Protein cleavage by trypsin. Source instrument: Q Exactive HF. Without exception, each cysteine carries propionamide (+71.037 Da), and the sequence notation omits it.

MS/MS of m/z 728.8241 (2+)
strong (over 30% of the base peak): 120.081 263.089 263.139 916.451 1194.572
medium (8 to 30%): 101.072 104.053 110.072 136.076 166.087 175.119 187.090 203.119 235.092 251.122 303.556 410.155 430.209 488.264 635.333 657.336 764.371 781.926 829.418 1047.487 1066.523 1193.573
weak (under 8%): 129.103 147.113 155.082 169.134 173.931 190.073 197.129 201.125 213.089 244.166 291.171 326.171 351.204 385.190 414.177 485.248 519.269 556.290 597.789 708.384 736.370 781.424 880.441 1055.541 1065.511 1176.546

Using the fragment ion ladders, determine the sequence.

Converting the precursor at m/z 728.8241 (2+) to neutral mass gives 1455.634 Da.

y ladder from the C-terminus, baseline water + proton = 19.018:
y1 175.119: +156.101 = R
y3 485.248: +310.129 = perhaps F + Y (order unknown)
y4 556.290: +71.042 = A
y5 657.336: +101.046 = T
y7 829.418: +172.082 = perhaps A + T (order unknown)
y8 916.451: +87.033 = S
y9 1047.487: +131.036 = M
y10 1194.572: +147.085 = F
Intact peptide (MH+) less the final y ion: 262.07 = perhaps D + M(+15.99), or M + M (order unknown)

The b series goes from the N-terminus, and its starting value is a proton (1.007):
b2 263.089: +262.082 = perhaps D + F, or D + M(+15.99), or M + M (order unknown)
b3 410.155: +147.066 = F

The steps fix [gap 262.082]FMS[gap 172.082]TA[gap 310.129]R, where a mass stands for residues that they leave open.

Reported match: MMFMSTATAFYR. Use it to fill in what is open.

262.082 = MM (calculated 262.081)
172.082 = TA (calculated 172.085)
310.129 = FY (calculated 310.132)
Whole peptide: calculated 1455.635 Da, measured 1455.634.

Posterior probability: 0.99
Peak labels:
immonium M 104.053
immonium F 120.081
immonium Y 136.076
y1 175.119
a2 235.092
b2 263.089
b3 410.155
y3 485.248
y4 556.290
y10++ 597.789
y5 657.336
y7 829.418
y8 916.451
y9 1047.487
y10-H2O 1176.546
y10 1194.572